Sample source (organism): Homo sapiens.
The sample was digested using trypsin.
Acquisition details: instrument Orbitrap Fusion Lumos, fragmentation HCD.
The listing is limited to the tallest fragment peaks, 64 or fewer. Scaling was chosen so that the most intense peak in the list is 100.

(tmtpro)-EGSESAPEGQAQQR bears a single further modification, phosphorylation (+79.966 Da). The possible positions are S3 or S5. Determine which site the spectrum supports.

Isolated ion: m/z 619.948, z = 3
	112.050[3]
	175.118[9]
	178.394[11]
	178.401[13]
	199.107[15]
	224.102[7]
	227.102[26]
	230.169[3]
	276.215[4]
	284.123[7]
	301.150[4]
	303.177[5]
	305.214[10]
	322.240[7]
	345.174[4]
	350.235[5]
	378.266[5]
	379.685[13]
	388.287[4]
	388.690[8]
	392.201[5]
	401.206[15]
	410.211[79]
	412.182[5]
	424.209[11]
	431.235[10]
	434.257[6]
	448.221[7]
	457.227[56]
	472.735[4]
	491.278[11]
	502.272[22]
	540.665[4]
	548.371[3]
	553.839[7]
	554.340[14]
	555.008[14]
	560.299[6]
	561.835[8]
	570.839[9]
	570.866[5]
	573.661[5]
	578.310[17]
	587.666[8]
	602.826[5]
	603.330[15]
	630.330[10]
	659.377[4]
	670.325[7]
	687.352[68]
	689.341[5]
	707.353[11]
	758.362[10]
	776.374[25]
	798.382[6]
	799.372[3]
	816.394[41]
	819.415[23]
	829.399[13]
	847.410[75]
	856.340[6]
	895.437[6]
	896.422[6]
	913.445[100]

Looking at b3+ at 578.310 and b4+ at 707.353, the match is with S5, not with S3. Site = S5; peptide = (tmtpro)-EGSES(ph)APEGQAQQR.

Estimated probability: 90%
Also possible: (tmtpro)-EGS(ph)ESAPEGQAQQR 5%
Peaks accounted for (first sequence): 175.12: y1+ +R, 303.18: y2+ +Q, 431.24: y3+ +Q, 502.27: y4+ +A, 630.33: y5+ +Q, 687.35: y6+ +G, 816.39: y7+ +E, 913.45: y8+ +P, 457.23: y8++, 434.26: b1+ +(tmtpro)-E, 491.28: b2+ +G, 578.31: b3+ +S, 707.35: b4+ +E, 670.33: y6-NH3+, 798.38: y7-H2O+, 799.37: y7-NH3+, 895.44: y8-H2O+, 896.42: y8-NH3+, 448.22: y8-H2O++, 560.30: b3-H2O+, 689.34: b4-H2O+, 776.37: b5-H3PO4+, 856.34: b5-H2O+, 847.41: b6-H3PO4+, 199.11: internal PE-CO, 227.10: internal PE, 284.12: internal PEG, 412.18: internal PEGQ, 305.21: cleaved tag